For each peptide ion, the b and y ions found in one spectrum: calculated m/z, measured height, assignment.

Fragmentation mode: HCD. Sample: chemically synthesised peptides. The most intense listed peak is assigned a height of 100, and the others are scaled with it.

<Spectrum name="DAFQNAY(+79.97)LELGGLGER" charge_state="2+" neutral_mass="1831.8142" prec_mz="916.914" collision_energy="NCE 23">
<mz_values>588.310 1186.550 1371.630 1257.588 943.521 701.394 750.348 823.882 830.437 361.183 647.278 334.140 890.308 1245.519 531.289 576.241 462.198 1132.435 1003.392 474.267 175.119 1472.646 187.071 859.401 1359.562</mz_values>
<intensity_values>100 87 87 72 69 68 55 50 47 46 32 28 28 24 23 23 19 16 14 8 7 5 4 4 4</intensity_values>
<ann>"y6" "y10" "y12" "y11" "y9" "y7" "y13++" "y14++" "y8" "y3" "b6" "b3" "b7" "b10" "y5" "b5" "b4" "b9" "b8" "y4" "y1" "b13" "b2" "y15++" "b12"</ann>
</Spectrum>

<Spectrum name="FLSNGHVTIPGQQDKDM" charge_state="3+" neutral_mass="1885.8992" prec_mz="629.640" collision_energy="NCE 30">
<mz_values>459.703 918.399 813.881 261.160 856.431 969.515 150.058 821.346 755.383 428.719 393.180 508.207 656.315 636.266 870.423 265.085 770.365 764.324 1132.530 348.192 1031.483 1231.599 328.661 378.195 485.261 713.343</mz_values>
<intensity_values>100 81 36 25 25 23 19 17 13 11 10 10 10 9 9 7 6 5 5 3 3 3 2 2 2 2</intensity_values>
<ann>"y8++" "y8" "y15++" "b2" "b8" "b9" "y1" "y7" "b7" "b8++" "y3" "y4" "b6" "y5" "y16++" "y2" "y14++" "y6" "y10" "b3" "y9" "y11" "b6++" "b7++" "b9++" "y13++"</ann>
</Spectrum>

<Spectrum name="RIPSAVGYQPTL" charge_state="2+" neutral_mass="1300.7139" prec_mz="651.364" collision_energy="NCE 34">
<mz_values>972.526 330.202 681.404 844.468 233.150 624.383 525.314 270.192 341.206 312.695 422.737 132.102 454.277 458.261</mz_values>
<intensity_values>100 84 47 36 34 24 15 10 6 3 3 2 2 1</intensity_values>
<ann>"b9" "y3" "b7" "b8" "y2" "b6" "b5" "b2" "b7++" "b6++" "b8++" "y1" "b4" "y4"</ann>
</Spectrum>

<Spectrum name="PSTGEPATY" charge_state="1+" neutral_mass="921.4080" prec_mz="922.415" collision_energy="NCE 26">
<mz_values>451.219 472.204 741.341 640.294 283.129 569.257 738.330 286.140 580.261 825.362 185.092 343.161 354.166 637.283</mz_values>
<intensity_values>100 83 26 23 10 7 7 3 3 3 2 2 2 2</intensity_values>
<ann>"y4" "b5" "b8" "b7" "y2" "b6" "y7" "b3" "y5" "y8" "b2" "b4" "y3" "y6"</ann>
</Spectrum>

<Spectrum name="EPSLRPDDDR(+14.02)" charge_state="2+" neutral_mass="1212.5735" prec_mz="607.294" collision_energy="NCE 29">
<mz_values>542.773 304.162 910.427 189.135 631.268 1025.453 419.188 795.400 494.246 583.320</mz_values>
<intensity_values>100 47 31 23 11 11 9 8 3 2</intensity_values>
<ann>"y9++" "y2" "b8" "y1" "y5" "b9" "y3" "b7" "y8++" "b5"</ann>
</Spectrum>

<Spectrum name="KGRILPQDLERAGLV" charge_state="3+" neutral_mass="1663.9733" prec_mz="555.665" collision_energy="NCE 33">
<mz_values>118.086 872.484 644.373 568.393 717.912 454.769 333.227 757.457 774.454 397.256 549.301 768.946 284.700 515.330 511.311 1000.542 908.531 231.170 653.883 1097.595 186.124 689.402 793.504 379.232</mz_values>
<intensity_values>100 97 76 73 71 69 66 64 53 47 36 34 24 22 17 17 15 14 12 10 5 5 5 3</intensity_values>
<ann>"y1" "y8" "y6" "b5" "b13++" "b8++" "b6++" "y7" "b14++" "b7++" "y10++" "y14++" "b5++" "y5" "b9++" "y9" "b8" "y2" "b11++" "y10" "b2" "b12++" "b7" "y7++"</ann>
</Spectrum>

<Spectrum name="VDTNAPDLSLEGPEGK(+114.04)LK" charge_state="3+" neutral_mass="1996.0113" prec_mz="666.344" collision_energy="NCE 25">
<mz_values>748.901 842.473 785.452 971.516 784.420 393.229 891.965 421.740 215.103 501.230 559.356 949.479 841.441 1171.632 1084.600 913.426 486.261 542.803 147.113 316.150 688.399 1496.796 260.197 586.320 826.394 430.193 642.862 713.310 502.335 598.283 700.375 1026.510 1284.716 1399.743 1155.553 1212.574</mz_values>
<intensity_values>100 71 42 38 33 31 28 27 26 19 16 16 14 11 10 8 7 7 6 6 6 6 5 5 5 4 3 3 2 2 2 2 2 2 1 1</intensity_values>
<ann>"y13++" "y7" "y6" "y8" "y14++" "y6++" "y16++" "y7++" "b2" "b5" "y4" "y17++" "y15++" "y10" "y9" "b9" "y8++" "y9++" "y1" "b3" "y5" "y13" "y2" "y10++" "b8" "b4" "y11++" "b7" "y3" "b6" "y12++" "b10" "y11" "y12" "b11" "b12"</ann>
</Spectrum>

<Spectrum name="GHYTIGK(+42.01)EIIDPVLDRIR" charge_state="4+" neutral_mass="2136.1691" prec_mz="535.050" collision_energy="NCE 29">
<mz_values>434.772 669.891 548.827 605.369 492.285 928.452 572.283 799.410 459.199 400.208 629.304 195.088 358.151 444.304 783.454 175.119 464.730 503.631 222.656 754.943 868.536 1041.536</mz_values>
<intensity_values>100 40 34 30 17 12 8 8 6 5 5 4 4 4 4 3 3 3 1 1 1 1</intensity_values>
<ann>"y7++" "y11++" "y9++" "y10++" "y8++" "b8" "b5" "b7" "b4" "b7++" "b6" "b2" "b3" "y3" "y13++" "y1" "b8++" "y12+++" "y3++" "y12++" "y7" "b9"</ann>
</Spectrum>

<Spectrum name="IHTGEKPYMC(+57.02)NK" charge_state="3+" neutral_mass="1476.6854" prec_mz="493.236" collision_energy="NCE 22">
<mz_values>614.278 251.150 406.675 563.755 682.808 812.343</mz_values>
<intensity_values>100 33 17 11 6 6</intensity_values>
<ann>"y10++" "b2" "y6++" "y9++" "y11++" "y6"</ann>
</Spectrum>

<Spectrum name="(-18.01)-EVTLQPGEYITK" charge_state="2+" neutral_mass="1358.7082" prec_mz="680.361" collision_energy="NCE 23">
<mz_values>807.425 425.239 935.483 312.155 553.298 248.160 524.308 147.113 468.245 710.372 361.245 404.216</mz_values>
<intensity_values>100 24 11 9 9 3 3 2 2 2 1 1</intensity_values>
<ann>"y7" "b4" "y8" "b3" "b5" "y2" "y4" "y1" "y8++" "y6" "y3" "y7++"</ann>
</Spectrum>

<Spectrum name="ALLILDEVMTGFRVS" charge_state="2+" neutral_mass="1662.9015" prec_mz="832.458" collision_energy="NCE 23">
<mz_values>298.213 411.297 797.397 666.357 565.309 361.219 1140.535 185.128 1253.620 524.381 867.519 896.466 508.288 768.450 205.118 1025.508 639.408 998.559 730.403 1099.607 1366.703 796.939</mz_values>
<intensity_values>100 70 48 47 45 44 33 29 25 23 20 18 15 15 12 12 8 8 6 6 6 2</intensity_values>
<ann>"b3" "b4" "y7" "y6" "y5" "y3" "y10" "b2" "y11" "b5" "b8" "y8" "y4" "b7" "y2" "y9" "b6" "b9" "b13++" "b10" "y12" "y14++"</ann>
</Spectrum>